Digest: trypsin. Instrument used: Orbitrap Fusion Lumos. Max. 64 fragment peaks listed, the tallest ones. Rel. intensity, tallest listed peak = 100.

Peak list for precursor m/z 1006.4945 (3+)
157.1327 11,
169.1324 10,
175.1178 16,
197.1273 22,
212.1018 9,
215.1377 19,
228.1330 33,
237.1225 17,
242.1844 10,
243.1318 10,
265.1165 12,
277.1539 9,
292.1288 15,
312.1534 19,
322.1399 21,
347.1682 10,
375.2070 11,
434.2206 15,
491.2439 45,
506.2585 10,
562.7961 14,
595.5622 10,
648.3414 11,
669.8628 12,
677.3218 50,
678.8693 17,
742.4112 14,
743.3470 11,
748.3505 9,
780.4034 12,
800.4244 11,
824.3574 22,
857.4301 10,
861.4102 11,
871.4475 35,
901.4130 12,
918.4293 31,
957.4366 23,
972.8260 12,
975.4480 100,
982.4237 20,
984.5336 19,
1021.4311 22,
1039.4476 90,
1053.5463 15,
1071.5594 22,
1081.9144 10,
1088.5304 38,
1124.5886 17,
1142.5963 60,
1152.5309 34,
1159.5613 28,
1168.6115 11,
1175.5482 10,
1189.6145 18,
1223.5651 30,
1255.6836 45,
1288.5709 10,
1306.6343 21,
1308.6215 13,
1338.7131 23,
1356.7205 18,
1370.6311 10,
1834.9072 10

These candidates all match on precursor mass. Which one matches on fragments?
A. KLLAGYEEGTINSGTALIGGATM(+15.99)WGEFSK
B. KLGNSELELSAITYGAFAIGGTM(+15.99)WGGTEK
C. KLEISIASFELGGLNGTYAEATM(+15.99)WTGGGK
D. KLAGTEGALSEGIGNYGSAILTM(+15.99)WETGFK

Answer B: KLGNSELELSAITYGAFAIGGTM(+15.99)WGGTEK. The counts of b and y ions that match are 1 for A, 18 for B, 1 for C and 1 for D.

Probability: 99%
Assigned peaks: 197.1273: internal-IT-H2O, 215.1377: internal-IT, 228.1330: internal-IGG, 237.1225: y5-H2O^2, 242.1844: b2, 243.1318: internal-EL, 265.1165: internal-TY, 292.1288: internal-YGA, 322.1399: internal-TYG, 347.1682: internal-GAFA, 434.2206: y4, 491.2439: y5, 562.7961: b11-H2O^2, 669.8628: b13-H2O^2, 677.3218: y6, 678.8693: b13^2, 742.4112: b7, 780.4034: b15-NH3^2, 824.3574: y7, 861.4102: y8-CH4SO, 871.4475: b8, 918.4293: y9-CH4SO, 975.4480: y10-CH4SO, 982.4237: y9, 984.5336: b9, 1021.4311: y10-H2O, 1039.4476: y10, 1053.5463: b10-H2O, 1071.5594: b10, 1088.5304: y11-CH4SO, 1124.5886: b11-H2O, 1142.5963: b11, 1152.5309: y11, 1159.5613: y12-CH4SO, 1223.5651: y12, 1255.6836: b12, 1306.6343: y13-CH4SO, 1338.7131: b13-H2O, 1356.7205: b13, 1370.6311: y13